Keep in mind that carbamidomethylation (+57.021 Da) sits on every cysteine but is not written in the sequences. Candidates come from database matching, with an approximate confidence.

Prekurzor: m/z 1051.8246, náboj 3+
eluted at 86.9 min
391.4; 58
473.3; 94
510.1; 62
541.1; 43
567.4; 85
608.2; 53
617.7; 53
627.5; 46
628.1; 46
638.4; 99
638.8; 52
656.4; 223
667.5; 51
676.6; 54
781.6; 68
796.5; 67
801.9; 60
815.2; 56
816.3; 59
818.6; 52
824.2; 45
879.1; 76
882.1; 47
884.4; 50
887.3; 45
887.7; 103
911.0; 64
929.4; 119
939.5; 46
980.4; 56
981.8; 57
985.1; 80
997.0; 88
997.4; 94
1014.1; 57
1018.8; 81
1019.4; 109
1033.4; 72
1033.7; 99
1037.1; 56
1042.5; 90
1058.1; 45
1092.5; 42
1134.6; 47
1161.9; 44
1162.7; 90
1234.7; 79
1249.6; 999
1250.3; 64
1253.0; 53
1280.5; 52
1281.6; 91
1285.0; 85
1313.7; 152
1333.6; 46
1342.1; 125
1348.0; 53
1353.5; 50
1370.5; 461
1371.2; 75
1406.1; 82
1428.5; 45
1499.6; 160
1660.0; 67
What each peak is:
608.2: y5
1249.6: y23++
1285.0: y24++
1313.7: y25++
1342.1: y26++
1370.5: y27++
1406.1: y28++
656.4: b9
939.5: b12
1234.7: y11-H2O
510.1: b7-H2O
567.4: b8-H2O
638.4: b9-H2O
1019.4: y19-H2O++ or y19-NH3++
Candidate: EAAAAGGGAPSVCCLACAGGIKDNTVSFTNVK
Reliability: 0.90
Lower-ranked matches: none close
Calculated monoisotopic mass: 3152.4689 Da
Precursor error: -5.4 ppm
Bonds covered: 8 of 31
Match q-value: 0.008
Species: Prymnesium parvum

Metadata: The origin of the sample is Prymnesium parvum. Conditions of this sample: strain: 12B1; material: lyophilized cell pellet; extract: tryptic peptides (urea/SDS lysate). Proteins were proteolysed with trypsin. Instrument: Orbitrap Fusion; fragmentation: CID. Low-resolution MS/MS; allow 0.5 m/z on fragment masses.